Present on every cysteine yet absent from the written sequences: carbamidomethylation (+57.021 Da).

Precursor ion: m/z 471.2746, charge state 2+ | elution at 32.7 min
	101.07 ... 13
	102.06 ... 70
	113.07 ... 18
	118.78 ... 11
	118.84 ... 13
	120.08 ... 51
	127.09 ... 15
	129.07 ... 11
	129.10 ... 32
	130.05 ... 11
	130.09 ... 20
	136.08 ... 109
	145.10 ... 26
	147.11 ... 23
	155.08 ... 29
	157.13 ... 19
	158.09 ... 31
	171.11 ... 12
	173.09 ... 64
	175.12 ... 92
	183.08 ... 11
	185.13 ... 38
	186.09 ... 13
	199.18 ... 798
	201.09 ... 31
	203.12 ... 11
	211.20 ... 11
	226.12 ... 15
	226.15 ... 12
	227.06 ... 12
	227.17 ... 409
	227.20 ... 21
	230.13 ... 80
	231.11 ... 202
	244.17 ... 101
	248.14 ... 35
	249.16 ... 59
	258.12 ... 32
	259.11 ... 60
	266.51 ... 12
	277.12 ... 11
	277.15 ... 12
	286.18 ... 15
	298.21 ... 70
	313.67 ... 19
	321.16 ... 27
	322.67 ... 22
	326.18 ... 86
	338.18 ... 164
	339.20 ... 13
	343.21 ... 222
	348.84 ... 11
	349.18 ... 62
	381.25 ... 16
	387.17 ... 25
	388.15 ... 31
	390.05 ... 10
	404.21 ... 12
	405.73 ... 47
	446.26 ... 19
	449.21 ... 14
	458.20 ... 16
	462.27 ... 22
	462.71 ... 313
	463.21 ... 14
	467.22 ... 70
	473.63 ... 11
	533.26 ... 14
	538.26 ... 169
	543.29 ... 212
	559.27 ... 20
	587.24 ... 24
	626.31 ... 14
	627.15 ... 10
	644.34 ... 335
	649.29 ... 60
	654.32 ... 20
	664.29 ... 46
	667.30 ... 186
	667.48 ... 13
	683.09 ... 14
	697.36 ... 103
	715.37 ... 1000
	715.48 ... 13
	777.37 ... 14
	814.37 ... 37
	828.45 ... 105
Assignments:
175.12	y1
343.21	y3
543.29	y5
644.34	y6
322.67	y6++
715.37	y7
828.45	y8
227.17	b2
298.21	b3
158.09	y1-NH3
326.18	y3-NH3
313.67	y6-H2O++
697.36	y7-H2O
349.18	y7-H2O++
405.73	y8-H2O++
381.25	b4-H2O
199.18	a2
462.27	precursor-H2O++
145.10	internal-AT-CO
155.08	internal-AT-H2O
157.13	internal-LA-CO
173.09	internal-AT
183.08	internal-AE-H2O
185.13	internal-LA
201.09	internal-AE
286.18	internal-LAT
102.06	immonium E
Likeliest peptide: LLATAEPAR
P(correct): 99%
Modifications: none
Molecular formula: C41H72N12O13
Monoisotopic mass: 940.5342 Da
Precursor neutral mass: 940.535 Da
Order not shown by the fragments: A5-E6, P7-A8

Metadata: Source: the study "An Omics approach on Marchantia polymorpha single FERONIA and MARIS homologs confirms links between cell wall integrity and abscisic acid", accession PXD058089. Species sampled: Marchantia polymorpha. Sample conditions: run type: fraction series; material: thallus with rhizoids; pooled conditions: Tak-1, Tak-2, Mpfer-1, Mpmri-1; extract: strong cation exchange fractionation; fraction: SCX fraction 6. The peptides result from digestion with trypsin. Measured on Q Exactive Plus (HCD).